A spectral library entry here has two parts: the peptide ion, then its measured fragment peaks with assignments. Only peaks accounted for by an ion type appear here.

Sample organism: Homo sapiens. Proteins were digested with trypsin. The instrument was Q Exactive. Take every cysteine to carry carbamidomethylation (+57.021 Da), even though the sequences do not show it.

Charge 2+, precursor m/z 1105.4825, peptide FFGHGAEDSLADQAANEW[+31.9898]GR
[110.072,939][immonium H]  [120.081,307][immonium F]  [167.093,764][int GH-CO]  [175.119,448][y1]  [195.088,506][int GH]  [232.141,1000][y2]
[252.109,177][int GHG]  [267.149,220][a2]  [323.146,120][int GHGA]  [342.157,130][int FGH]  [432.200,942][y3-H2O]  [450.210,198][y3]
[461.230,863][a4]  [489.226,625][b4]  [546.247,420][b5]  [561.242,219][y4-H2O]  [579.253,131][y4]  [589.290,203][a6]
[599.268,136][b6-H2O]  [617.283,497][b6]  [693.297,218][y5]  [746.325,395][b7]  [764.335,284][y6]  [835.366,262][y7]
[861.352,534][b8]  [945.423,224][y8-H2O]  [946.405,171][y8-NH3]  [948.391,202][b9]  [963.430,522][y8]  [1043.462,162][b10-H2O]
[1061.471,251][b10]  [1078.456,281][y9]  [1096.474,185][parent-H2O 2+]  [1131.479,124][y10-H2O]  [1132.505,287][b11]  [1149.491,375][y10]
[1247.538,300][b12]  [1262.586,154][y11]  [1349.608,375][y12]  [1375.579,146][b13]  [1446.615,204][b14]  [1464.643,193][y13]
[1593.661,189][y14]  [1703.723,161][y16-H2O]  [1721.747,449][y16]  [1760.743,140][b17]
Estimated confidence: probable

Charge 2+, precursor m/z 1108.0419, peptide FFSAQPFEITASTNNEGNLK
[101.071,299][immonium Q]  [120.081,1000][immonium F]  [129.102,83][y1-H2O]  [131.082,88][int SA-CO]  [147.113,85][y1]  [159.077,514][int SA]
[200.103,120][int AQ]  [217.134,113][int PF-CO]  [235.108,100][int FS]  [245.128,253][int PF]  [267.150,748][a2]  [269.124,117][int SAQ-H2O]
[287.135,453][int SAQ]  [295.144,653][b2]  [306.146,115][int FSA]  [364.167,431][b3-H2O]  [374.173,485][int PFE]  [382.176,537][b3]
[431.259,128][y4]  [434.204,342][int FSAQ]  [435.206,495][b4-H2O]  [453.214,282][b4]  [487.252,82][int PFEI]  [560.307,80][y5]
[581.270,247][b5]  [788.383,124][y7]  [889.433,272][y8]  [976.467,577][y9]  [1047.494,256][y10]  [1148.558,590][y11]
[1261.638,276][y12]  [1390.666,96][y13]  [1634.799,790][y15]
Estimated confidence: secure

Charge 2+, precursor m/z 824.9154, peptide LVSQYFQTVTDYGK
[101.071,126][immonium Q]  [120.081,224][immonium F]  [129.102,171][y1-H2O]  [130.087,95][y1-NH3]  [136.076,146][immonium Y]  [147.113,123][y1]
[185.165,1000][a2]  [186.124,65][y2-H2O]  [187.108,52][y2-NH3]  [188.102,22][int SQ-CO]  [198.087,57][int SQ-H2O]  [204.134,285][y2]
[213.160,585][b2]  [216.098,676][int SQ]  [276.134,49][int FQ]  [282.181,23][b3-H2O]  [283.144,27][int YF-CO]  [292.129,25][int QY]
[297.156,23][int VSQ-H2O]  [300.192,78][b3]  [311.139,46][int YF]  [315.166,29][int VSQ]  [361.149,29][int SQY-H2O]  [367.197,287][y3]
[379.160,217][int SQY]  [410.239,55][b4-H2O]  [428.250,47][b4]  [439.198,60][int QYF]  [482.222,126][y4]  [526.229,26][int SQYF]
[583.271,315][y5]  [591.309,54][b5]  [666.814,25][y11-NH3 2+]  [682.338,133][y6]  [783.388,305][y7]  [894.417,165][y8-NH3]
[911.444,152][y8]  [1058.515,423][y9]  [1204.555,25][y10-NH3]  [1221.575,253][y10]  [1436.668,126][y12]
Estimated confidence: secure